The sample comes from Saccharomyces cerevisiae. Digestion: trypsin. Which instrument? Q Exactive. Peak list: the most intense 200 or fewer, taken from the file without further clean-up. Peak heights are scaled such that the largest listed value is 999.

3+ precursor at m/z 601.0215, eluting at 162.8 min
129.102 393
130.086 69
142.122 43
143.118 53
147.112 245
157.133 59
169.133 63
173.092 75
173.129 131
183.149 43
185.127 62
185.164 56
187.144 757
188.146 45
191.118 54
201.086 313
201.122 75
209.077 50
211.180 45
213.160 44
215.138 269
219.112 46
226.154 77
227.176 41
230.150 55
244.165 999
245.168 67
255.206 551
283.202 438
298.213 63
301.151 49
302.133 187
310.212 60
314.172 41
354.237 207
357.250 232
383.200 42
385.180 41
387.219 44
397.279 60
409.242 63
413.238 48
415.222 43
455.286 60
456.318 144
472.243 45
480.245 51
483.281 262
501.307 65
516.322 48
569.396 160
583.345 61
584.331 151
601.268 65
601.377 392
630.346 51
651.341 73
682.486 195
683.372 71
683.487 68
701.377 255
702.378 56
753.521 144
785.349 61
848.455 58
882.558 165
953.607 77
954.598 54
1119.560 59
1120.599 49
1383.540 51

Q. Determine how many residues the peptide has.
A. Length: 17 residues.

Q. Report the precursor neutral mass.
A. Evaluating 3 × (m/z − 1.00728) gives 1800.043 Da.

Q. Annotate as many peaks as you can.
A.
mz,ion
147.112,y1
244.165,y2
357.250,y3
456.318,y4
569.396,y5
682.486,y6
753.521,y7
882.558,y8
953.607,y9
230.150,b2
501.307,b5
630.346,b6
701.377,b7
848.455,b8
1119.560,b11
129.102,y1-H2O
130.086,y1-NH3
226.154,y2-H2O
314.172,b3-NH3
683.372,b7-H2O
298.213,internal ALL
310.212,internal VIP
397.279,internal ALLV
245.168,y2 isotope
683.487,y6 isotope
702.378,b7 isotope

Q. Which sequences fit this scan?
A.
1. TKTGIEAFAEALLVIPK [0.99]

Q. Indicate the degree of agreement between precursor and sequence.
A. Theoretical m/z = 601.0205, thus error = +1.7 ppm.

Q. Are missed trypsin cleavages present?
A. It contains 1, located after K2.

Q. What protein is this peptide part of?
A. T-complex protein 1 subunit zeta (CCT6, P39079), residues 440 to 456.

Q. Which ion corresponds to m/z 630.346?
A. m/z 630.346 corresponds to b6, i.e. the first 6 residues (TKTGIE), charge 1+.